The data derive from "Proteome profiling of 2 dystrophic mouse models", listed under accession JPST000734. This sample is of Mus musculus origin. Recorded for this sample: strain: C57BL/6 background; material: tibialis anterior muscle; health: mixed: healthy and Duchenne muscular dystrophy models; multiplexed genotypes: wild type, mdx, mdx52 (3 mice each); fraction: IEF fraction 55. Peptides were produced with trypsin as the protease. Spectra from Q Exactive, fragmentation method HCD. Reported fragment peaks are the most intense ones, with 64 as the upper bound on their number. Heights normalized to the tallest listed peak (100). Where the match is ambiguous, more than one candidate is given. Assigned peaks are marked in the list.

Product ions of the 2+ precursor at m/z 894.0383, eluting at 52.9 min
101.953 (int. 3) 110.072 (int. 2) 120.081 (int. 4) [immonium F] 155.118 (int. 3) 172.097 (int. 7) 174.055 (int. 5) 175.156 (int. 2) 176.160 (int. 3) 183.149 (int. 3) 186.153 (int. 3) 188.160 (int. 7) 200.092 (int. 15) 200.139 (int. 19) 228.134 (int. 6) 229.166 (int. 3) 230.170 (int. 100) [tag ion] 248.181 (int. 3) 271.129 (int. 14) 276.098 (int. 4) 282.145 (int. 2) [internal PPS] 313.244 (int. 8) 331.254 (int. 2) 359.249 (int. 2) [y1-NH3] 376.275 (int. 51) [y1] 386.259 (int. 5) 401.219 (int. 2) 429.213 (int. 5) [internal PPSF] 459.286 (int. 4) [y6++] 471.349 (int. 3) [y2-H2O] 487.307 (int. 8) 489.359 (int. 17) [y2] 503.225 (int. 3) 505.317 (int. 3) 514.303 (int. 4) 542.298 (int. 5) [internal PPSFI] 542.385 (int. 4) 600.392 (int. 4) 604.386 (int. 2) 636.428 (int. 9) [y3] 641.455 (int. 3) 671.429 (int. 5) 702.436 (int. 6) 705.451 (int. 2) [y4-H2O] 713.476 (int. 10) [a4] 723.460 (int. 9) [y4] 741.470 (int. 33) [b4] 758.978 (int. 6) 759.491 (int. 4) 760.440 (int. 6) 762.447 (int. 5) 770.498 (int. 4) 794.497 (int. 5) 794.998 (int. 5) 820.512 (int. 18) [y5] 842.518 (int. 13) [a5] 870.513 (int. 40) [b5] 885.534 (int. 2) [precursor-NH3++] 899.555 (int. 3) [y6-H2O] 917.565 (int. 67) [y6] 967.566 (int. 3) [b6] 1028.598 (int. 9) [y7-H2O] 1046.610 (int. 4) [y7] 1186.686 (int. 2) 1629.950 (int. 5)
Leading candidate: (+229.16)-VALK(+100.02)EPPSFIK(+229.16)
Certainty: 0.85
Alternative assignments: something unlisted (0.15)
Formula: C79[13C]8H141N15[15N]2O22 | Precursor error: -1.4 ppm | Share of listed intensity explained: 67% | Bonds covered: 7 of 10 | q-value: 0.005 | Protein: Titin (Ttn, A2ASS6) | Protein positions: 5930-5940 | Neutral mass: 1786.062 Da